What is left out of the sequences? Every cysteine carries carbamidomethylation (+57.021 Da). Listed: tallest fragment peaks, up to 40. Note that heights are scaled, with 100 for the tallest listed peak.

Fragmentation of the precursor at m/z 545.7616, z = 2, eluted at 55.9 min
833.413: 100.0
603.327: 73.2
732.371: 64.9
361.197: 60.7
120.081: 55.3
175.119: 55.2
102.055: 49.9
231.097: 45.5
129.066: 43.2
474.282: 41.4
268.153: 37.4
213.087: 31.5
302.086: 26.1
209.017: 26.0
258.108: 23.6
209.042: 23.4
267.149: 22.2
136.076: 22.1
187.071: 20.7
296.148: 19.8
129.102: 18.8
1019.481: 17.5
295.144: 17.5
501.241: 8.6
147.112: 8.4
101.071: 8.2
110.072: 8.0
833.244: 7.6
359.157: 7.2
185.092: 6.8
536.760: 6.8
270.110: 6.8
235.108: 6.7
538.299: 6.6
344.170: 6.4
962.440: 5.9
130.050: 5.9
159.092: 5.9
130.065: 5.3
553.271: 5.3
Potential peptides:
#1 AGETEEIWR | very high
Calculated monoisotopic mass: 1089.5091 Da
Error: -0.4 ppm
Explained intensity: 66%
Bonds covered: 8 of 8
Precursor neutral mass: 1089.509 Da
Fragment matches:
a2 101.071
immonium E 102.055
b2 129.066
immonium W 159.092
y1 175.119
internal-GE 187.071
internal-ET-18 213.087
internal-ET 231.097
b3 258.108
y2-17 344.170
b4 359.157
y2 361.197
y3 474.282
y8-18^2 501.241
precursor-18^2 536.760
y4 603.327
y5 732.371
y6 833.413
y8 1019.481

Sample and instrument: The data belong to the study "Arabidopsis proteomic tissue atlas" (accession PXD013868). The sample comes from Arabidopsis thaliana. Sample details: strain: Columbia-0; genotype: wild type. The sample was digested using trypsin. The instrument was Q Exactive HF, and the fragmentation method was HCD.